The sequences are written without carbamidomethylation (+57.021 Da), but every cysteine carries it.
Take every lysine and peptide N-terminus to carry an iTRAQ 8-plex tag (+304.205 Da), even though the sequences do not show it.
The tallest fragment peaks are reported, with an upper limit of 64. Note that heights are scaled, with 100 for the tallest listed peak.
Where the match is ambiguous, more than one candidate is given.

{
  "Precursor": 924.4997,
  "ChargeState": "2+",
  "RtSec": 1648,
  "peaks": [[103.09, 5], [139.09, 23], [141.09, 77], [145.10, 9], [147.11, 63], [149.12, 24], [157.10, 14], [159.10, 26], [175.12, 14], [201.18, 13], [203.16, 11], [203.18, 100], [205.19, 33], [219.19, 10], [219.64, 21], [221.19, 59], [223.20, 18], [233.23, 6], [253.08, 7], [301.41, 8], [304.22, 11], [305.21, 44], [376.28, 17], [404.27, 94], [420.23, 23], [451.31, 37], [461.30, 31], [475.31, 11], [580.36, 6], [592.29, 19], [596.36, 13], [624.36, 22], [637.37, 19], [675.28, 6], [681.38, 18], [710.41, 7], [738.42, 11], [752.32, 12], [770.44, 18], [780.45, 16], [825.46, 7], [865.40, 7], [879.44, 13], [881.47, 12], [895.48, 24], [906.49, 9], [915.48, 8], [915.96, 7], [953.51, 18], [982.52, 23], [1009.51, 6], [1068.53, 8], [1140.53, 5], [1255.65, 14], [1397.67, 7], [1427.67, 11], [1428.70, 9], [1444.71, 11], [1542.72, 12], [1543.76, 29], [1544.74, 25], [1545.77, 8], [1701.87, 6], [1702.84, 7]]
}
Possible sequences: {"VGYGVDNTTGEK": "high, 99%"}
Molecular formula: C66[13C]14H130N20[15N]2O27 | Calculated mass: 1846.9886 Da | Matched intensity: 34% | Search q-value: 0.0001 | Precursor neutral mass: 1846.985 Da | Cleavage: one end was not made by the enzyme | Stretches of unproven order: none
Peak identities: 305.21 -> intact tag, 376.28 -> a1, 404.27 -> b1, 451.31 -> y1, 461.30 -> b2, 580.36 -> y2, 596.36 -> a3, 624.36 -> b3, 637.37 -> y3, 681.38 -> b4, 738.42 -> y4, 780.45 -> b5, 895.48 -> b6, 915.48 -> p-H2O^2+, 915.96 -> p-NH3^2+, 953.51 -> y6, 1009.51 -> b7, 1068.53 -> y7, 1397.67 -> b11, 1427.67 -> y11-NH3, 1444.71 -> y11

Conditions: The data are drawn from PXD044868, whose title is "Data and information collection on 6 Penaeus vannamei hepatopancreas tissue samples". The sample derives from Penaeus vannamei. Experimental condition: material: hepatopancreas; treatment: white spot syndrome virus infection; time: 12 h post infection. Peptides were produced with trypsin as the protease. MS used: Q Exactive HF.